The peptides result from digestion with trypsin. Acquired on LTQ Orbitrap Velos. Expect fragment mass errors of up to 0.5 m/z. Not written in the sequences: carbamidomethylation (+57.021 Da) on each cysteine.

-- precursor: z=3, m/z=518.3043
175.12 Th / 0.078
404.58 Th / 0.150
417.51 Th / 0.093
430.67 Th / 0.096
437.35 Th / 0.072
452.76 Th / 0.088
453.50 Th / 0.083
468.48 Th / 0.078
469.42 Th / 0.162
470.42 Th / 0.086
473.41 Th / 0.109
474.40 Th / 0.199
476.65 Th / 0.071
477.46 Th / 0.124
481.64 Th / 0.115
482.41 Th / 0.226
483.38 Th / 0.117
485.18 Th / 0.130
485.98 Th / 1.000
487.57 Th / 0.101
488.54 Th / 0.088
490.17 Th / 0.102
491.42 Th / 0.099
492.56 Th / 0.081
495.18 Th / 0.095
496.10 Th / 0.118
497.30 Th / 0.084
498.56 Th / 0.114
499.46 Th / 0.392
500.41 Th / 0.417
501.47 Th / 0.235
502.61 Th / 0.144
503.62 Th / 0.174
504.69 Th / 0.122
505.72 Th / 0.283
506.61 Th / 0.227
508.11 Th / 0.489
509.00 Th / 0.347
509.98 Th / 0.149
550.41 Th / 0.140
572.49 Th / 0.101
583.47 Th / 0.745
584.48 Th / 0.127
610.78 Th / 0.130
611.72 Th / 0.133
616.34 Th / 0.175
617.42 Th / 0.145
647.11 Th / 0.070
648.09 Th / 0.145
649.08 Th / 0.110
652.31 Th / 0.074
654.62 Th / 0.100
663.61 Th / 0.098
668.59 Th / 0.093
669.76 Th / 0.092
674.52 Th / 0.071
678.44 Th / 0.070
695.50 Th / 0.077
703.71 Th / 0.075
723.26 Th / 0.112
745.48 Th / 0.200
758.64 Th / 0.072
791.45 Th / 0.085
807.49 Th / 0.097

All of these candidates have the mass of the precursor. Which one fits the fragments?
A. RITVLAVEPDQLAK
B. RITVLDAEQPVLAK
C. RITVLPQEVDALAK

C fits best. Matched b and y ions per candidate: 8 for A, 7 for B and 11 for C.

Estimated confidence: confident
Fragment ions:
485.98  y_9 2+
583.47  b_5
500.41  y_5-NH3
745.48  y_7
616.34  y_6
469.42  b_8 2+
584.48  b_5 M+1
668.59  b_12 2+
437.35  y_8 2+